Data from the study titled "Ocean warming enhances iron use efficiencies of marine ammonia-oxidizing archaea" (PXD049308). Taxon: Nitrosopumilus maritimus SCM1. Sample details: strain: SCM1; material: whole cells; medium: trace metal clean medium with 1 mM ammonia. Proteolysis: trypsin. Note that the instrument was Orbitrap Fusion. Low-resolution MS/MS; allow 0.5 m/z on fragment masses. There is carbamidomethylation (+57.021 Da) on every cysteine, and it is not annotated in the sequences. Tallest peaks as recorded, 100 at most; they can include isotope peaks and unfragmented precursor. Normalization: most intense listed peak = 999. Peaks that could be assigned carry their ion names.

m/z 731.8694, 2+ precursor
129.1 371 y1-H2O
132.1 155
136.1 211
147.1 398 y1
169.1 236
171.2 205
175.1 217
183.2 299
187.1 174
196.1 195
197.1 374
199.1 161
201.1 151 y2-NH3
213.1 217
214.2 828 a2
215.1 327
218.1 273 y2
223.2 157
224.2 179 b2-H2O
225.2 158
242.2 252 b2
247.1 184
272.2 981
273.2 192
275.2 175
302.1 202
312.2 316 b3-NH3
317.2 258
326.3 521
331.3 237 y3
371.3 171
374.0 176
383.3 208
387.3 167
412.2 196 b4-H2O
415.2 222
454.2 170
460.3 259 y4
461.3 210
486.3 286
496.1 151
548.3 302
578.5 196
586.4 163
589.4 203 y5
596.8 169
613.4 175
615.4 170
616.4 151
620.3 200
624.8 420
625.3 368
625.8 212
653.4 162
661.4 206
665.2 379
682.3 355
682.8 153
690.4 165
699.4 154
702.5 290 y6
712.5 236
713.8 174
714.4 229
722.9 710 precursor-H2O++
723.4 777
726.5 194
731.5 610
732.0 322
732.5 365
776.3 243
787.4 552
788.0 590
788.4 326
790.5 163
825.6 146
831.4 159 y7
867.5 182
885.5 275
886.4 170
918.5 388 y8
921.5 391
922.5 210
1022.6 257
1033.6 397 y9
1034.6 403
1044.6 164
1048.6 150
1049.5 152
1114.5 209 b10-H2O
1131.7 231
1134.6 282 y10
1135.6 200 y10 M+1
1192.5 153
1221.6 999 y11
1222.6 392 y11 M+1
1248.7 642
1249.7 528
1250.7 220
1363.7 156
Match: QISTDSELEELAK [99%]
PTMs: none | Chemical formula: C61H103N15O26 | Monoisotopic mass: 1461.7199 Da | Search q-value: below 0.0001 | Source protein: Histidine triad (HIT) protein (Nmar_0883, A9A268) | Location: 116-128 | Taxon: Nitrosopumilus maritimus